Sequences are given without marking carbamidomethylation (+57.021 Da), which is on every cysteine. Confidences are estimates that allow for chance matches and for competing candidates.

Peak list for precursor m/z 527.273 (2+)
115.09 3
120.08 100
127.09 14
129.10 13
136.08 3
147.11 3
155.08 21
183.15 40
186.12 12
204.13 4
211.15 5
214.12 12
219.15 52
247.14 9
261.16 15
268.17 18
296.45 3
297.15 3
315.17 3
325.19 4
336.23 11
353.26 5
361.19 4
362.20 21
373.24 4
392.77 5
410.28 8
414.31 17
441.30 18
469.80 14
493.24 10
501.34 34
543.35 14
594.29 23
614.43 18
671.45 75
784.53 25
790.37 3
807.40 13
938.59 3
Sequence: FVNVTMTGGK (99%)
Share of listed intensity explained: 44%; Backbone bonds with an ion: 8 of 9; Protein: 40S ribosomal protein S30 (NCU09089, V5INR8)
Assigned peaks:
115.09 3 n/a
120.08 100 F immonium
127.09 14 n/a
129.10 13 y1-18
136.08 3 n/a
147.11 3 y1
155.08 21 n/a
183.15 40 n/a
186.12 12 y2-18
204.13 4 y2
211.15 5 n/a
214.12 12 n/a
219.15 52 a2
247.14 9 b2
261.16 15 y3
268.17 18 n/a
296.45 3 n/a
297.15 3 internal NVT-18
315.17 3 internal NVT
325.19 4 n/a
336.23 11 n/a
353.26 5 n/a
361.19 4 b3
362.20 21 y4
373.24 4 n/a
392.77 5 n/a
410.28 8 n/a
414.31 17 n/a
441.30 18 n/a
469.80 14 n/a
493.24 10 y5
501.34 34 n/a
543.35 14 n/a
594.29 23 y6
614.43 18 n/a
671.45 75 n/a
784.53 25 n/a
790.37 3 y8-17
807.40 13 y8
938.59 3 n/a

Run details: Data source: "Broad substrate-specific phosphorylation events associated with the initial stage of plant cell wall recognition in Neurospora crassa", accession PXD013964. Material from Neurospora crassa was analysed. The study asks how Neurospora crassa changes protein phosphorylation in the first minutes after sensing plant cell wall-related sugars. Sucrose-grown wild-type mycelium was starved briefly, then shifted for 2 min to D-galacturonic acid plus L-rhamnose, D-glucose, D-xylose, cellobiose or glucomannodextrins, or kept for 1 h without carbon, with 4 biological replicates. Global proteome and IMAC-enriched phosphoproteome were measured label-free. The sample was digested using trypsin. Mass spectrometer used: Q Exactive.